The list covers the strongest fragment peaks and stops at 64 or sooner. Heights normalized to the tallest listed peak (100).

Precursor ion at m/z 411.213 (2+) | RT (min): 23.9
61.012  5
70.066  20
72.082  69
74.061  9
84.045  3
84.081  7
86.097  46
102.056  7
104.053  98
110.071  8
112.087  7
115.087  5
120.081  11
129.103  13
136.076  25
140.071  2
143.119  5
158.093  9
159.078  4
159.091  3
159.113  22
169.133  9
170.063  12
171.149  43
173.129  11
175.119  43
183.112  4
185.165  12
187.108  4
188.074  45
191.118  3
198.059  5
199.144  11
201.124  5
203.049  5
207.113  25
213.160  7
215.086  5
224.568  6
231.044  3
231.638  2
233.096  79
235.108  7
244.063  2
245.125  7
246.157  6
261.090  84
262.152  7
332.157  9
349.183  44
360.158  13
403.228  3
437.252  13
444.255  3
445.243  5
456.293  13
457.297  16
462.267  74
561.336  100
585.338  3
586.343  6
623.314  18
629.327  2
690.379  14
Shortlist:
- MEVLSSR, 99%
Modified residues: none
Elemental formula: C33H60N10O12S
Calculated mass: 820.4113 Da
Bond coverage: 6 of 6
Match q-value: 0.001
From protein: VOC domain-containing protein (FRAAL3816, Q0RJ54)
Location: 3-9
Taxon: Frankia alni
Peptide ends: one end was not made by the enzyme
Order taken from the database: none
Assignments:
72.08: imm V
84.05: imm E-H2O
86.10: imm L/I
102.06: imm E
104.05: imm M
112.09: imm R-NH3
158.09: y1-NH3
173.13: internal-LS-CO
175.12: y1
183.11: internal-LS-H2O
185.17: internal-VL-CO
201.12: internal-LS
213.16: internal-VL
231.64: y4++
233.10: a2
245.13: y2-NH3
261.09: b2
262.15: y2
332.16: y3-NH3
349.18: y3
360.16: b3
444.26: y4-H2O
445.24: y4-NH3
462.27: y4
561.34: y5
690.38: y6

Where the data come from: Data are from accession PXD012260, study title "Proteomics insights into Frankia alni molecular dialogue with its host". The sample analysed here came from Frankia alni ACN14a. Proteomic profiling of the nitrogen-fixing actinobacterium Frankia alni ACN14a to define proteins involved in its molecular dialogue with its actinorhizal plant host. Recorded for this sample: strain: ACN14a. Digestion enzyme: trypsin. Instrument of acquisition: Q Exactive.